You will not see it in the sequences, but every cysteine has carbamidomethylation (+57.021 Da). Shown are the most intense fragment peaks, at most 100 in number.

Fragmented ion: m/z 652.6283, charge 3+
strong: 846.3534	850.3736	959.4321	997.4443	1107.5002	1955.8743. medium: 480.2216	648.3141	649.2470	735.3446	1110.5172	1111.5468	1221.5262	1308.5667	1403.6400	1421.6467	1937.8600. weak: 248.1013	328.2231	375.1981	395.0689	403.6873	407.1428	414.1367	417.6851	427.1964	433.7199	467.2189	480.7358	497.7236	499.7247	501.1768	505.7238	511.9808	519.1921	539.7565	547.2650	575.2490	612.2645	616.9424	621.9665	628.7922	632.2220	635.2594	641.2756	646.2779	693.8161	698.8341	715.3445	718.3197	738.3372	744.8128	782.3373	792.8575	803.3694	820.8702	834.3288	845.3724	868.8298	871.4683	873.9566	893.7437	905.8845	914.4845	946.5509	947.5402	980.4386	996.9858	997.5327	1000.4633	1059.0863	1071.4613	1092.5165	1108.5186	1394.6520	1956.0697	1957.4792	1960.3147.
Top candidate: M(ox)HESMK(hib)LFDSICNNK
Certainty: 90%
Other candidates: none in contention
Mods: oxidation on M1 and hydroxyisobutyrylation on K6; Theoretical neutral mass: 1954.8587 Da; Residues the ladder does not order: M1-S4, N13-K15
Annotated peaks:
- internal K(hib)L, 328.2231
- y3, 375.1981
- b7++, 480.2216
- b4, 501.1768
- b5, 632.2220
- b10-NH3++, 646.2779
- y5, 648.3141
- y6-NH3, 718.3197
- y6, 735.3446
- b12-H2O++, 782.3373
- b6, 846.3534
- y7, 850.3736
- b7, 959.4321
- y8, 997.4443
- y9-H2O, 1092.5165
- y9, 1110.5172
- b9, 1221.5262
- b10, 1308.5667
- b11-H2O, 1403.6400
- b11, 1421.6467
- parent, 1955.8743

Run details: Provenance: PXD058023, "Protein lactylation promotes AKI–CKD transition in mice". Biological source: Mus musculus. The sample: material: kidney. Peptides were produced with trypsin as the protease. Spectra were acquired on timsTOF Pro. Processing: isotope clusters collapsed and converted to charge 1; other peaks left as measured.